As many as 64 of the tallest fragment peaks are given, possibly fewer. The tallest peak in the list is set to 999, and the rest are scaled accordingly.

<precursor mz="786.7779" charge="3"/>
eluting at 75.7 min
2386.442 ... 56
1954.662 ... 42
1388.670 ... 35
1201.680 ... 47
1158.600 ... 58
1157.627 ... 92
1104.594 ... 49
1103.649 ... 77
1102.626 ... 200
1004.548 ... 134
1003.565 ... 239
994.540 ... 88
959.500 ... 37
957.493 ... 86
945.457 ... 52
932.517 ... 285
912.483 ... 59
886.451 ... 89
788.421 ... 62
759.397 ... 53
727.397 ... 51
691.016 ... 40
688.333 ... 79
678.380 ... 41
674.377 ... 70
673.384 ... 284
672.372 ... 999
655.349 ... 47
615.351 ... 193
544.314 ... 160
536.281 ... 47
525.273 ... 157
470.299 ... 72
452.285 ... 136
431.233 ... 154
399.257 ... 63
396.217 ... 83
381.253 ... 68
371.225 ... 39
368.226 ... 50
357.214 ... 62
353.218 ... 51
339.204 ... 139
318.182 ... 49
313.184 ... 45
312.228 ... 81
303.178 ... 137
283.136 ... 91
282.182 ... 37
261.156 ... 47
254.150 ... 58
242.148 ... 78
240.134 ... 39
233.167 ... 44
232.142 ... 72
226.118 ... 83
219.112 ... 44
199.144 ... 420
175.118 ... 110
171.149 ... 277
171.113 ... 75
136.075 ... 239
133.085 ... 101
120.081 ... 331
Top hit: VVISAPQGLEYVVAFLGALQAGR
Match probability: 99%
Chemical formula: C109H176N28O30
Error: +0.5 ppm
Matched intensity: 70%
Backbone bonds with an ion: 16 of 22
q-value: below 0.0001
Protein match: Long-chain-fatty-acid--AMP ligase FadD28 (fadD28, P9WQ59)
Position in protein: 65-87
Taxon: Mycobacterium tuberculosis
Observed mass: 2357.312 Da
Assignments:
m/z 120.08: Imm-F
m/z 136.08: Imm-Y
m/z 171.11: int(GL)
m/z 171.15: a2
m/z 175.12: y1
m/z 199.14: b2
m/z 219.11: int(AF)
m/z 226.12: int(PQ)
m/z 232.14: y2
m/z 242.15: int(LQ)
m/z 261.16: int(FL)
m/z 283.14: int(PQG)
m/z 303.18: y3
m/z 312.23: b3
m/z 313.18: int(ALQ)
m/z 318.18: int(VAF)
m/z 371.23: int(VISA)
m/z 381.25: b4-H2O
m/z 399.26: b4
m/z 431.23: y4
m/z 452.29: b5-H2O
m/z 470.30: b5
m/z 544.31: y5
m/z 615.35: y6
m/z 655.35: y7-NH3
m/z 672.37: y7
m/z 674.38: y13-NH3^2+
m/z 678.38: b7-NH3
m/z 932.52: y9
m/z 994.54: b10
m/z 1003.57: y10
m/z 1102.63: y11
m/z 1157.63: b11
m/z 1201.68: y12

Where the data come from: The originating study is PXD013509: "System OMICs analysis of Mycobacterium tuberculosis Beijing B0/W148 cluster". The sample originates from Mycobacterium tuberculosis. Sample conditions: material: cells; medium: Middlebrook 7H9 with OADC; extract: whole-cell lysate, in-gel trypsin digest. Enzyme: trypsin. Tandem mass spectra were obtained on Q Exactive.